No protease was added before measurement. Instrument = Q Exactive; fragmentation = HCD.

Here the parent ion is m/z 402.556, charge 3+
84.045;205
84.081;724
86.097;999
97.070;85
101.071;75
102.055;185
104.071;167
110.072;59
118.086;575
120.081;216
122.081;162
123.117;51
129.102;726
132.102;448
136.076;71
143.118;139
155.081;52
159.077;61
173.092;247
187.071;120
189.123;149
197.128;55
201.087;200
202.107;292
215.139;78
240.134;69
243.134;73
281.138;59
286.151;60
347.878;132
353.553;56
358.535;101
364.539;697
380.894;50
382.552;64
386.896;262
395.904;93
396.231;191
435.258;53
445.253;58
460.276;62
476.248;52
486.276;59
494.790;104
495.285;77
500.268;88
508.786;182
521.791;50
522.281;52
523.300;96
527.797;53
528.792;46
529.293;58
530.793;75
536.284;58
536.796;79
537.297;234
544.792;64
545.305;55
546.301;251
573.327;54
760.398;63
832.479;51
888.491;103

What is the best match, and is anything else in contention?
AEKFKVQGEAV (prob. 99%)

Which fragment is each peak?
84.05 = imm. E-H2O | 84.08 = imm. K-NH3 | 101.07 = imm. Q | 102.06 = imm. E | 118.09 = y1+ | 120.08 = imm. F | 173.09 = a2+ | 189.12 = y2+ | 201.09 = b2+ | 476.25 = b4+ | 500.27 = b9-H2O++ | 536.28 = b10-NH3++ | 544.79 = b10++ | 888.49 = b8+

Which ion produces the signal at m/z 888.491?
The peak at m/z 888.491 is the ion b8+, which here means the first 8 residues (AEKFKVQG), charge 1+.

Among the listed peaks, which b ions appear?
b2, b4, b8 and b10.

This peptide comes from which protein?
Nascent polypeptide-associated complex subunit alpha (NACA, Q13765), residues 140 to 150 (shared; other genes: 1).

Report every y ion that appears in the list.
y1 and y2.